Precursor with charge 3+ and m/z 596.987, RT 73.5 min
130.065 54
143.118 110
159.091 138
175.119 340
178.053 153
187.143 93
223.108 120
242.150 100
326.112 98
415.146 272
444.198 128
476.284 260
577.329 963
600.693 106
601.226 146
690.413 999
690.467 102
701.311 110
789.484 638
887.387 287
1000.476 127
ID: (cam)-TKPDSDWIVITSTLR (prob. 0.45) / TK(cam)PDSDWIVITSTLR (prob. 0.10) / TKPDSD(cam)WIVITSTLR (prob. 0.05) / TKPD(cam)SDWIVITSTLR (prob. 0.05)
Too few site-determining ions to place the modification firmly.
Peak labels (first sequence): y6 (690.413), y5 (577.329), y7 (789.484), y1 (175.119), b7 (887.387), int PDSD (415.146), y4 (476.284), int PDSDW (601.226), imm. W (159.091), b7²⁺ (444.198), b8 (1000.476), b6 (701.311)

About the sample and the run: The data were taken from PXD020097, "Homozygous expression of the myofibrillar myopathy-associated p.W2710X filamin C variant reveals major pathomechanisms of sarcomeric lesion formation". Material from Mus musculus was analysed. Laser microdissection of type I and II soleus fiber sarcoplasm; formic acid lysis, reduction/alkylation, tryptic digestion; ~200 ng peptides on UltiMate 3000 nano LC coupled to Q Exactive, label-free DDA; Mascot search, spectral counting. Sample details: material: soleus muscle fiber sarcoplasm, laser-microdissected; extract: tryptic digest. Digestion enzyme: trypsin. The instrument was Q Exactive.